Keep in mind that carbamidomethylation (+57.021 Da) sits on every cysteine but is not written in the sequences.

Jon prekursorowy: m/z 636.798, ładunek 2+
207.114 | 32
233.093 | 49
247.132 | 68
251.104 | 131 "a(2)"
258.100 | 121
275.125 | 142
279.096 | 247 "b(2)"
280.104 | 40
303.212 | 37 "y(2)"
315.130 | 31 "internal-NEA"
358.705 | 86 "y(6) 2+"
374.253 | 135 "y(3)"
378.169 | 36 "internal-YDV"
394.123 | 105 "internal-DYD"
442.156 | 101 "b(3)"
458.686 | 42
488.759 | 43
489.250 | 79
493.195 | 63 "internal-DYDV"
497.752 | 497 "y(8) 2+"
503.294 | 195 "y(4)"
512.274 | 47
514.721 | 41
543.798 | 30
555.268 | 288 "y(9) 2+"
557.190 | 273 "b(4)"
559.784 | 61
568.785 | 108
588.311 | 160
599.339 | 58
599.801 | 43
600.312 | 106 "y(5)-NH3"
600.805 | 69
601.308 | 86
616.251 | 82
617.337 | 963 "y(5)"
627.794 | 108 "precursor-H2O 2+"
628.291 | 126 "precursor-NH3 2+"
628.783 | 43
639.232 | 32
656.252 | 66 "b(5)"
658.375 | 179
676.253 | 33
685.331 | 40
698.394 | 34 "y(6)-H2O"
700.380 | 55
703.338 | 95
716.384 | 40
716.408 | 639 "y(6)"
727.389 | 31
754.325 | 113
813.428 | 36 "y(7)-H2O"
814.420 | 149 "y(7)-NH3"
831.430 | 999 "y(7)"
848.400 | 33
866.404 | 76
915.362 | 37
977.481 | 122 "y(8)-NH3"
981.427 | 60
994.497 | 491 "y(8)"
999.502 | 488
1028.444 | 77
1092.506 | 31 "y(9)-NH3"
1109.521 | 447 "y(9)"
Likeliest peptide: YDYDVNEARK [99%]
Formula: C55H81N15O20
Theoretical neutral mass: 1271.5782 Da
Explained intensity: 70%
Observed mass: 1271.581 Da
Order not shown by the fragments: R9-K10

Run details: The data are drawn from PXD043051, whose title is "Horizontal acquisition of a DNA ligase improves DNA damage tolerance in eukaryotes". Organism: Adineta vaga. Enzyme: trypsin. The measurements were made on timsTOF Pro.